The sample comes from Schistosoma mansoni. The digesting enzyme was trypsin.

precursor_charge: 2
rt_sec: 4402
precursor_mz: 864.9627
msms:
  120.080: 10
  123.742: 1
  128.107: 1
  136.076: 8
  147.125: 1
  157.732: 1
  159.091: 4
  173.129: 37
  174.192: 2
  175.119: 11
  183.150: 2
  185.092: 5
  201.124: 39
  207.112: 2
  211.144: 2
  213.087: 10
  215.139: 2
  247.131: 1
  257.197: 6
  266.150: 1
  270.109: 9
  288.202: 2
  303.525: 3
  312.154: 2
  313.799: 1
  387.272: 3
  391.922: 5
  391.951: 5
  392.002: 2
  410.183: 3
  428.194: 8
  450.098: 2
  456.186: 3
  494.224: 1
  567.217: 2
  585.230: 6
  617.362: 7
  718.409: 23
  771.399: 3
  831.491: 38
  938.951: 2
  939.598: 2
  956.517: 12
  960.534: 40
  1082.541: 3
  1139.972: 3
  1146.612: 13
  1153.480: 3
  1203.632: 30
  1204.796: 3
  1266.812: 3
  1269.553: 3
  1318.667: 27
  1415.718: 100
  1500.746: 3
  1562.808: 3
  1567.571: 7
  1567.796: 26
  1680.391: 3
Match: SILPDGWELTTEVIR (99%)
Modified residues: none | Share of listed intensity explained: 74% | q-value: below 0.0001 | Neutral mass: 1727.911 Da | Residues whose order the peaks leave open: S1-I2, T11-E12
Fragment annotation: 175.119: y1 | 288.202: y2 | 387.272: y3 | 617.362: y5 | 718.409: y6 | 831.491: y7 | 960.534: y8 | 1146.612: y9 | 1203.632: y10 | 1318.667: y11 | 1415.718: y12 | 201.124: b2 | 173.129: a2 | 183.150: internal LP-CO | 185.092: internal PD-CO | 211.144: internal LP | 213.087: internal PD | 215.139: internal LT | 270.109: internal PDG | 456.186: internal PDGW | 585.230: internal PDGWE | 159.091: imm W